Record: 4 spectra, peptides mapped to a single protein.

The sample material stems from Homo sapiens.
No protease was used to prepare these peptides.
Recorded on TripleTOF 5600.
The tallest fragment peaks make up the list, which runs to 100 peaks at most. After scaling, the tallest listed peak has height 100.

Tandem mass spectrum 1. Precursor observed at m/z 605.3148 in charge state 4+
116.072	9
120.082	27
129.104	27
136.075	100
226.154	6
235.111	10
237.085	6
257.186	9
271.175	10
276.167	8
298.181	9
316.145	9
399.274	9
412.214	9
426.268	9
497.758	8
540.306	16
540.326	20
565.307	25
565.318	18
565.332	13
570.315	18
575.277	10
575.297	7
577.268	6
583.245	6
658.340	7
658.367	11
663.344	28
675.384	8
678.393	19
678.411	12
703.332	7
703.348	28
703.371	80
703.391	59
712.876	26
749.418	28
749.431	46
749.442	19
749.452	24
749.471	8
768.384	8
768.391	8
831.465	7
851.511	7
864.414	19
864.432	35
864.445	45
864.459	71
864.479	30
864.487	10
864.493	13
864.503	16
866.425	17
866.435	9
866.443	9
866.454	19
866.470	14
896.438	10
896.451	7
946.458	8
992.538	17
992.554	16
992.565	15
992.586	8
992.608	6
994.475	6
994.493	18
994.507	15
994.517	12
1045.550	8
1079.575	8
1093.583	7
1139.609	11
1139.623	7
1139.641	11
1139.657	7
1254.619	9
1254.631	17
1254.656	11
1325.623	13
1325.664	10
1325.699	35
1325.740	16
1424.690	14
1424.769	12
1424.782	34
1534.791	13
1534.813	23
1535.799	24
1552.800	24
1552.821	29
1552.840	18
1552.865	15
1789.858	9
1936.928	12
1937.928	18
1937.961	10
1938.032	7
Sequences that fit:
  KPSINYYQVADFKDALARVYG (99%)
Identified fragments: 565.307 y5 | 678.393 y6 | 749.431 y7 | 864.459 y8 | 992.554 y9 | 1139.623 y10 | 570.315 y10++ | 1254.656 y11 | 1325.699 y12 | 663.344 y12++ | 1424.769 y13 | 712.876 y13++ | 1552.821 y14 | 226.154 b2 | 426.268 b4 | 540.306 b5 | 703.371 b6 | 866.443 b7 | 994.493 b8 | 497.758 b8++ | 1093.583 b9 | 1534.791 y14-H2O | 1535.799 y14-NH3 | 768.391 y14-NH3++ | 675.384 a6 | 298.181 int(PSI) | 412.214 int(PSIN) | 575.277 int(PSINY) | 120.082 imm. F | 136.075 imm. Y

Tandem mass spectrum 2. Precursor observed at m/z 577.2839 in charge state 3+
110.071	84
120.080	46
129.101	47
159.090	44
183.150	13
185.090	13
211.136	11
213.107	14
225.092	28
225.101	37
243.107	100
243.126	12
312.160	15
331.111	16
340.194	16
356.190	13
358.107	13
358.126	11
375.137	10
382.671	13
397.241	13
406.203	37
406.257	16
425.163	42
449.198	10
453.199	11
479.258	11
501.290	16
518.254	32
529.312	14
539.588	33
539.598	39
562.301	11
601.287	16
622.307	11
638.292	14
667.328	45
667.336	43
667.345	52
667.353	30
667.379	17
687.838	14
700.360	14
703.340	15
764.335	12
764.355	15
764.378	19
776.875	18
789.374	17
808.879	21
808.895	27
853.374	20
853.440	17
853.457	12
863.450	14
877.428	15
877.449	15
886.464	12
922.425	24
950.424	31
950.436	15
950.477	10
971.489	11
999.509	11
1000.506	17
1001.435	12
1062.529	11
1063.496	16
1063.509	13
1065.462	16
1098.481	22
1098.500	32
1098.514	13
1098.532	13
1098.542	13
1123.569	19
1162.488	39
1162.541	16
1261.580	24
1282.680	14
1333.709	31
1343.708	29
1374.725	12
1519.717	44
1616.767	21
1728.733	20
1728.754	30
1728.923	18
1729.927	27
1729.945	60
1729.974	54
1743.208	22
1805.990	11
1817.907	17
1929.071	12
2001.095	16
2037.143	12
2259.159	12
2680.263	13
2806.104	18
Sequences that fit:
  LPEM[Oxidation]RAYWPDVIHS (99%)
Identified fragments: 243.107 y2 | 356.190 y3 | 667.345 y6 | 853.440 y7 | 622.307 y10++ | 1519.717 y12 | 1616.767 y13 | 808.879 y13++ | 539.588 y13+++ | 211.136 b2 | 340.194 b3 | 877.428 b7 | 1063.509 b8 | 638.292 b10++ | 687.838 b11++ | 225.101 y2-H2O | 776.875 y13-CH4SO++ | 999.509 b8-CH4SO | 183.150 a2 | 312.160 int(PDV) | 562.301 int(PDVIH) | 601.287 int(PEM[Oxidation]RA) | 764.335 int(PEM[Oxidation]RAY) | 110.071 imm. H | 159.090 imm. W

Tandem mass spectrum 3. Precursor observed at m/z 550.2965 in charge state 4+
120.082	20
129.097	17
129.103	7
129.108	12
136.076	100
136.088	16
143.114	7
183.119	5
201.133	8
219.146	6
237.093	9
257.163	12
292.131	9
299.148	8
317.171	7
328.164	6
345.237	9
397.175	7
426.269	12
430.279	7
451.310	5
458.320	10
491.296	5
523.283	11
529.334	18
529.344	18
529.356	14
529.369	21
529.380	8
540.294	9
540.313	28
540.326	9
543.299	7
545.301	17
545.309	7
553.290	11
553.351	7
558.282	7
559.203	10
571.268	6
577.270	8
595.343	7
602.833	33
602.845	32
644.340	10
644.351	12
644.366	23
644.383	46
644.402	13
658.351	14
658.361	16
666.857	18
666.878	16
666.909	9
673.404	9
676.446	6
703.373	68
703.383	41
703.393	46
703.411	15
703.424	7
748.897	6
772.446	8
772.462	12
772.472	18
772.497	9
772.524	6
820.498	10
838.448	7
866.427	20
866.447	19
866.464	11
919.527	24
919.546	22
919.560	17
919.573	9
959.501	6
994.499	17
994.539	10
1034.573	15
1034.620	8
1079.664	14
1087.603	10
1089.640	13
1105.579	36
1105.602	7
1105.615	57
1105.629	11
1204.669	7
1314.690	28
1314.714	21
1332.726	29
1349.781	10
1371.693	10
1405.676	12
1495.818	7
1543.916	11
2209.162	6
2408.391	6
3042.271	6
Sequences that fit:
  KPSINYYQVADFKDALARV (99%)
Identified fragments: 345.237 y3 | 458.320 y4 | 529.344 y5 | 644.366 y6 | 772.472 y7 | 919.527 y8 | 1034.573 y9 | 1105.602 y10 | 553.290 y10++ | 1204.669 y11 | 602.833 y11++ | 1332.726 y12 | 666.857 y12++ | 1495.818 y13 | 658.351 y17+++ | 426.269 b4 | 540.313 b5 | 703.373 b6 | 866.447 b7 | 994.499 b8 | 257.163 y2-NH3 | 1087.603 y10-H2O | 1314.714 y12-H2O | 523.283 b5-NH3 | 838.448 a7 | 120.082 imm. F | 136.076 imm. Y

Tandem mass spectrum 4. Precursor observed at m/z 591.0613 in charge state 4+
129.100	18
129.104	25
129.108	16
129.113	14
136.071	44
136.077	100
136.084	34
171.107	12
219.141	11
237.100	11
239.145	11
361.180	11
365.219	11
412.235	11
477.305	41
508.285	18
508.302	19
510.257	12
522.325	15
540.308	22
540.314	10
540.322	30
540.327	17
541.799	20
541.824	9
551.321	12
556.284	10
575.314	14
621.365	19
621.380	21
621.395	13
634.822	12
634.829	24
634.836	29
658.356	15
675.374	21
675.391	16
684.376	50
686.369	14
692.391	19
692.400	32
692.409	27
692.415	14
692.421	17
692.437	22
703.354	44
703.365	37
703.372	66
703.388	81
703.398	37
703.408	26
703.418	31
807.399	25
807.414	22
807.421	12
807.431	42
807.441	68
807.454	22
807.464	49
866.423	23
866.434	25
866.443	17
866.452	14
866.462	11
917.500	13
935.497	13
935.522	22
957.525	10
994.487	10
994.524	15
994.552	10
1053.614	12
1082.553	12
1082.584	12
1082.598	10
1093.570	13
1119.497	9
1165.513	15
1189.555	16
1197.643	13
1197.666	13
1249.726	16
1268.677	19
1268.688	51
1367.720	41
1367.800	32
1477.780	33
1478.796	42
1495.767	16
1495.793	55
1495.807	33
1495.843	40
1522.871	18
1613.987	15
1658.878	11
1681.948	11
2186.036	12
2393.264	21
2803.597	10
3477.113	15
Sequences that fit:
  KPSINYYQVADFKDALARVY (99%)
Identified fragments: 508.285 y4 | 621.365 y5 | 692.409 y6 | 807.431 y7 | 935.522 y8 | 1082.598 y9 | 541.799 y9++ | 1197.643 y10 | 1268.677 y11 | 634.836 y11++ | 1367.720 y12 | 684.376 y12++ | 1495.793 y13 | 1658.878 y14 | 540.314 b5 | 703.372 b6 | 866.443 b7 | 994.487 b8 | 1093.570 b9 | 675.374 y6-NH3 | 917.500 y8-H2O | 1477.780 y13-H2O | 1478.796 y13-NH3 | 686.369 b6-NH3 | 129.113 imm. R | 136.077 imm. Y

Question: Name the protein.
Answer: Ribonuclease T2 (RNASET2, O00584).

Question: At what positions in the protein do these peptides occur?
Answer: LPEMRAYWPDVIHS (90-103), KPSINYYQVADFKDALARV (157-175), KPSINYYQVADFKDALARVY (157-176), KPSINYYQVADFKDALARVYG (157-177).

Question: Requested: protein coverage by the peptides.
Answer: Residues covered: 35; residues in the protein: 256; coverage: 14%.